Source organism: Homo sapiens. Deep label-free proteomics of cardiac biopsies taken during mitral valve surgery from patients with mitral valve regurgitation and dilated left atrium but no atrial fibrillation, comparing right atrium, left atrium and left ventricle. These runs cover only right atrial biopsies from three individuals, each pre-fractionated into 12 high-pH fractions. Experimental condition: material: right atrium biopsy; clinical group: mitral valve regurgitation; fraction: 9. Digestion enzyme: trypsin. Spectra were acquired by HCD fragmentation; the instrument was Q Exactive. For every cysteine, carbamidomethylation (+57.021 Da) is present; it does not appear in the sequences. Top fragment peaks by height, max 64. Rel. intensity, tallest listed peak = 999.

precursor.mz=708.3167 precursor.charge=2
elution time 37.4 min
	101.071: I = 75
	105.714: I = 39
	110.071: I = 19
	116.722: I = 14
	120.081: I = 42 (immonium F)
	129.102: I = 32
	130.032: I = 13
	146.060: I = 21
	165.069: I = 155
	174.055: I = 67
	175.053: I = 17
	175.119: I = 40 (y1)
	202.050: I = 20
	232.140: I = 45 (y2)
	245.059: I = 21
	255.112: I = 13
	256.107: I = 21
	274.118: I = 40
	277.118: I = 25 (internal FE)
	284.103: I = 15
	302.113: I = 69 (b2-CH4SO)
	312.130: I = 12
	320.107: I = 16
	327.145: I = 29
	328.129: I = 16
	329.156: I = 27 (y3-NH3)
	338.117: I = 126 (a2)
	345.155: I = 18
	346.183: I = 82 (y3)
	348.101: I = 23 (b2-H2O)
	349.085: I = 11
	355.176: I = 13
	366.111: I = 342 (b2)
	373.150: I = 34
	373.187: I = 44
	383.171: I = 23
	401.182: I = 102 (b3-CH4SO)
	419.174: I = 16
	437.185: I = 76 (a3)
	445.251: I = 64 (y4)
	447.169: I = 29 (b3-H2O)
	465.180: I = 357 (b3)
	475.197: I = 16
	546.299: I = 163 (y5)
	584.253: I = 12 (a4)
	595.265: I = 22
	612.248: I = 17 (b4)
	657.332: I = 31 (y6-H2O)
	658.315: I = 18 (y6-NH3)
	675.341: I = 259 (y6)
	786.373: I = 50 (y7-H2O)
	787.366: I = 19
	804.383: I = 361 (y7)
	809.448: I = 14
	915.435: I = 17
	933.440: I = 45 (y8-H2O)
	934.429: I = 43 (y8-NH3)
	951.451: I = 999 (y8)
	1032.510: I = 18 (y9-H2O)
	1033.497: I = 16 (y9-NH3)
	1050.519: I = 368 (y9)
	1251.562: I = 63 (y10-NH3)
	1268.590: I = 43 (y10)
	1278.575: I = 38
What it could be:
- M(ox)W(diox)VFEETVNGR (prob. 90%)
PTMs: oxidation on M1 and dioxidation on W2
Formula: C61H90N16O21S
Theoretical neutral mass: 1414.6187 Da
Precursor error: +0.1 ppm
Backbone bonds with an ion: 10 of 10
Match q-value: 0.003
From protein: Glycerol-3-phosphate dehydrogenase 1-like protein (GPD1L, Q8N335)
Position in protein: 40-50
Order taken from the database: none